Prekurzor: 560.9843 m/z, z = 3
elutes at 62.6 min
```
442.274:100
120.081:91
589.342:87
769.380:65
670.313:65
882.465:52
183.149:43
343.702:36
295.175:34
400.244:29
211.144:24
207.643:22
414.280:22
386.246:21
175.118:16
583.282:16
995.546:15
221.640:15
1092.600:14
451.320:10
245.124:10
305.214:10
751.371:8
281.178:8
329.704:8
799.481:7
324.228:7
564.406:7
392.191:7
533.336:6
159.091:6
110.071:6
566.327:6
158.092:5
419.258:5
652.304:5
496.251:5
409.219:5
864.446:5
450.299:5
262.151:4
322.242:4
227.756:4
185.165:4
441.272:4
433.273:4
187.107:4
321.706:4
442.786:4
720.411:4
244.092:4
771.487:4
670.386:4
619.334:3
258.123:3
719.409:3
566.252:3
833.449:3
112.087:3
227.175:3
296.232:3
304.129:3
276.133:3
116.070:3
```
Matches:
1) [TMTpro]-HFPLLVSSSFSR	99%
Modified residues: a TMTpro tag on the N-terminus
Monoisotopic mass: 1679.9320 Da
Precursor mass error: -0.5 ppm
Cleavages seen: 11 of 11
Species: Homo sapiens
Residues whose order the peaks leave open: none
Explained peaks:
```
442.274:100 "b1"
120.081:91 "immonium F"
589.342:87 "b2"
769.380:65 "y7"
670.313:65 "y6"
882.465:52 "y8"
183.149:43 "int PL-CO"
343.702:36 "b3^2+"
295.175:34 "b2^2+"
400.244:29 "b4^2+"
211.144:24 "int PL"
207.643:22 "?"
414.280:22 "a1"
386.246:21 "?"
175.118:16 "y1"
583.282:16 "y5"
995.546:15 "y9"
221.640:15 "b1^2+"
1092.600:14 "y10"
451.320:10 "?"
245.124:10 "y2-NH3"
305.214:10 "cleaved tag"
751.371:8 "y7-H2O"
281.178:8 "?"
329.704:8 "?"
799.481:7 "b4"
324.228:7 "int PLL"
564.406:7 "?"
392.191:7 "y3-NH3"
533.336:6 "?"
159.091:6 "?"
110.071:6 "immonium H"
566.327:6 "?"
158.092:5 "y1-NH3"
419.258:5 "?"
652.304:5 "y6-H2O"
496.251:5 "y4"
409.219:5 "y3"
864.446:5 "y8-H2O"
450.299:5 "?"
262.151:4 "y2"
322.242:4 "?"
227.756:4 "?"
185.165:4 "?"
441.272:4 "?"
433.273:4 "?"
187.107:4 "int VS"
321.706:4 "?"
442.786:4 "?"
720.411:4 "?"
244.092:4 "?"
771.487:4 "a4"
670.386:4 "?"
619.334:3 "?"
258.123:3 "?"
719.409:3 "?"
566.252:3 "y5-NH3"
833.449:3 "?"
112.087:3 "immonium R-NH3"
227.175:3 "int LL"
296.232:3 "?"
304.129:3 "?"
276.133:3 "?"
116.070:3 "?"
```

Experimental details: Sample species: Homo sapiens. Experimental condition: material: cells. Digestion of the proteins employed trypsin. Fragmentation method: HCD.